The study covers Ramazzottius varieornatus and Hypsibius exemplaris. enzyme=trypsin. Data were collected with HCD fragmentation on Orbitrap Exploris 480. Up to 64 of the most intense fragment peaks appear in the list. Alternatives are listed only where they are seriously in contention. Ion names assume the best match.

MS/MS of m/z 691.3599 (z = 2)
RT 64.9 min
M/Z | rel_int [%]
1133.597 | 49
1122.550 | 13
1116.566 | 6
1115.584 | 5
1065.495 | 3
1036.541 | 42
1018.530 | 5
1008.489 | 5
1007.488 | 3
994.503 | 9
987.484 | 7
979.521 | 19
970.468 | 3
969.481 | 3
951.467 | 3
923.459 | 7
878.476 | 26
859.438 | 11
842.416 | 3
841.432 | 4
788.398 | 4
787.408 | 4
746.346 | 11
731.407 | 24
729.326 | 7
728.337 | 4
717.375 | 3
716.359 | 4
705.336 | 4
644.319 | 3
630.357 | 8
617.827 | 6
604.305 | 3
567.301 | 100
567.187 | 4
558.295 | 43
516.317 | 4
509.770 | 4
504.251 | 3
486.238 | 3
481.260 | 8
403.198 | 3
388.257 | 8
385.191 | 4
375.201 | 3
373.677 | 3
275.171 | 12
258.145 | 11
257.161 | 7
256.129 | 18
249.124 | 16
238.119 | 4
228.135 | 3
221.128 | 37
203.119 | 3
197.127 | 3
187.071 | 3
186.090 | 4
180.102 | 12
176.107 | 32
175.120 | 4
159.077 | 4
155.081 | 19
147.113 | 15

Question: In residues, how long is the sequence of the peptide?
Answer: Residue count: 12.

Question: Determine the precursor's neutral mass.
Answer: The value is 1380.705 Da, the product of (m/z − 1.00728) and 2.

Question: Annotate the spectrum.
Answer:
mz,ion
147.113,y1
275.171,y2
388.257,y3
516.317,y4
630.357,y5
731.407,y6
878.476,y7
979.521,y8
1036.541,y9
1133.597,y10
567.301,y10²⁺
617.827,y11²⁺
249.124,b2
403.198,b4
504.251,b5
257.161,y2-H2O
258.145,y2-NH3
481.260,y8-H2O²⁺
1018.530,y9-H2O
509.770,y9-H2O²⁺
1115.584,y10-H2O
1116.566,y10-NH3
558.295,y10-H2O²⁺
385.191,b4-H2O
486.238,b5-H2O
221.128,a2
375.201,a4
155.081,int(PG)
159.077,int(GT)
238.119,int(TPG-H2O)
256.129,int(TPG)

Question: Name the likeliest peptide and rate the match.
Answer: FTPGTFTNQIQK (prob. 0.99)

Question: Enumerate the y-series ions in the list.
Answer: y1, y2, y3, y4, y5, y6, y7, y8, y9, y10 and y11.

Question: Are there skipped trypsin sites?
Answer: There are none.

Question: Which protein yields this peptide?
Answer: Small ribosomal subunit protein uS2 (RvY_17830-1, A0A1D1W3J7, Ramazzottius varieornatus), residues 105 to 116 (not unique: other genes encoding it, 1).

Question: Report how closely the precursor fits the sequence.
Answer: Theoretical m/z = 691.3592, thus error = +1.1 ppm.